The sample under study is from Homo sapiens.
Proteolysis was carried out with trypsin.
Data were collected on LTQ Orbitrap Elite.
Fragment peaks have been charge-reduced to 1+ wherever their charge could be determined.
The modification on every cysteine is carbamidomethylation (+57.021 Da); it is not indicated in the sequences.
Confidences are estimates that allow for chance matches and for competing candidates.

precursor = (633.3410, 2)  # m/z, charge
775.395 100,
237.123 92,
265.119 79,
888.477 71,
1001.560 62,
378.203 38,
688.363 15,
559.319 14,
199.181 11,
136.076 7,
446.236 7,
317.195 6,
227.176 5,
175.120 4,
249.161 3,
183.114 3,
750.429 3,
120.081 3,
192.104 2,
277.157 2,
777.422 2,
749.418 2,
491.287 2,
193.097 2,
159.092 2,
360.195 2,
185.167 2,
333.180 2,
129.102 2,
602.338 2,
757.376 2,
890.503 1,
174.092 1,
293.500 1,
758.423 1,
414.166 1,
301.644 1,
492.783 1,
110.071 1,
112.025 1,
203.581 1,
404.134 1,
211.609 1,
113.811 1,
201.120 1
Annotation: 175.120 = y1, 317.195 = y3, 446.236 = y4, 559.319 = y5, 688.363 = y6, 775.395 = y7, 888.477 = y8, 1001.560 = y9, 265.119 = b2, 378.203 = b3, 491.287 = b4, 360.195 = b3-H2O, 237.123 = a2, 199.181 = internal LI-CO, 227.176 = internal LI, 249.161 = internal YL-CO, 277.157 = internal YL, 136.076 = Y immonium
Candidates, best first:
1) TYLISELEAAR | 99%
Chemical formula: C56H92N14O19
Monoisotopic mass: 1264.6663 Da
Error: +0.9 ppm
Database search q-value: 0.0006
Protein: Protein FAM98A (FAM98A, Q8NCA5)
Position in protein: 113-123
Species: Homo sapiens
Measured neutral mass: 1264.667 Da
Specificity: one end was not made by the enzyme